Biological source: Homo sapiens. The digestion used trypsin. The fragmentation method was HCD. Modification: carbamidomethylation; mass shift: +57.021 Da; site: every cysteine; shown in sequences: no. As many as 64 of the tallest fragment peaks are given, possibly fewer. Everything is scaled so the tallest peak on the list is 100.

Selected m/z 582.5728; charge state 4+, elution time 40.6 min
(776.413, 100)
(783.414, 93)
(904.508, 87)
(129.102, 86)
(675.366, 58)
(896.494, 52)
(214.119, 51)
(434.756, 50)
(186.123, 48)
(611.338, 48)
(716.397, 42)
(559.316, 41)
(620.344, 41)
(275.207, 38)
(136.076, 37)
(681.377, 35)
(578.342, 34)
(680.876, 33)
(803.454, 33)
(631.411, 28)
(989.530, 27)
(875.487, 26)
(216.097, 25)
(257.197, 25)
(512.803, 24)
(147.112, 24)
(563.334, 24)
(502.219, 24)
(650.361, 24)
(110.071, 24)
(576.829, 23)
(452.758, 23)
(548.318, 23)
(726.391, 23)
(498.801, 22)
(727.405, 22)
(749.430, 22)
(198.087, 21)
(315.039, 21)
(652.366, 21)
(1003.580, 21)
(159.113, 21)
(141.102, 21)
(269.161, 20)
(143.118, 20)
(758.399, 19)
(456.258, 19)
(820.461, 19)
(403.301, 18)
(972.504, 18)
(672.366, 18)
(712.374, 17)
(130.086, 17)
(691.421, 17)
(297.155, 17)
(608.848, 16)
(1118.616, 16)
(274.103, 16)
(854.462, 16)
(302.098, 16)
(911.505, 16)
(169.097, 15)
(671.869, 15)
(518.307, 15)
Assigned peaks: -
Call: unassigned